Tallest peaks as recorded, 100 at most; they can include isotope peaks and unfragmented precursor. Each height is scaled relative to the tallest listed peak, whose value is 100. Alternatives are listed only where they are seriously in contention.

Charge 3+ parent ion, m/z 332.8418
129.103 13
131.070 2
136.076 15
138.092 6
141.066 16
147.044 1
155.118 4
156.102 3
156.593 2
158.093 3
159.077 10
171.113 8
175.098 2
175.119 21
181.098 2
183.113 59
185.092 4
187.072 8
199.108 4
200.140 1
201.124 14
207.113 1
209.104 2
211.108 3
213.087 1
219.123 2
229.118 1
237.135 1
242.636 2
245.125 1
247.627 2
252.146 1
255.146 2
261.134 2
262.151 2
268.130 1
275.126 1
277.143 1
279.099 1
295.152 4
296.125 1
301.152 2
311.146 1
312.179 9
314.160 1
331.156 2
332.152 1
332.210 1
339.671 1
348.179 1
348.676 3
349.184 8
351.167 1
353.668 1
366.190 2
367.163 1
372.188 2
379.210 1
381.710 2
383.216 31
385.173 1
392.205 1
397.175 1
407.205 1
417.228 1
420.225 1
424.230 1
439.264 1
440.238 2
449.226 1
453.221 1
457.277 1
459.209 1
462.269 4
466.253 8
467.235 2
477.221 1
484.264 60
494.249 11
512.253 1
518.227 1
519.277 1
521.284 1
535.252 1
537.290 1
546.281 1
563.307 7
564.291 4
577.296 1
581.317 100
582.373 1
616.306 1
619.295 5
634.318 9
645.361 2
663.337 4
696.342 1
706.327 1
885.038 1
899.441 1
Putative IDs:
1. YAKGDISSR: 90%
Modifications: none | Calculated mass: 995.5036 Da | Explained intensity: 14% | Backbone bonds with an ion: 8 of 8 | Residues the ladder does not order: none
Interpreted peaks: immonium Y = 136.076 | y1-NH3 = 158.093 | y3++ = 175.098 | y1 = 175.119 | a2 = 207.113 | y2-NH3 = 245.125 | y2 = 262.151 | b5++ = 268.130 | y3 = 349.184 | y7++ = 381.710 | y8++ = 417.228 | b4 = 420.225 | y4 = 462.269 | b5-NH3 = 518.227 | b5 = 535.252 | y5 = 577.296 | y6-H2O = 616.306 | y6 = 634.318

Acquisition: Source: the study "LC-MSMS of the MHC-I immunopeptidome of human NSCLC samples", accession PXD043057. Material from Homo sapiens was analysed. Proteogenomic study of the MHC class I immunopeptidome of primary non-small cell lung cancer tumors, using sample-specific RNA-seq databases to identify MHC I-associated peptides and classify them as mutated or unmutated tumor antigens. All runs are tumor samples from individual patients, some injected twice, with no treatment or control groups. The sample: material: lung tumor tissue; clinical group: non-small cell lung carcinoma; extract: MHC class I immunoprecipitation (W6/32), eluted peptides. Proteolytic digestion was not part of the sample preparation. Which instrument? orbitrap.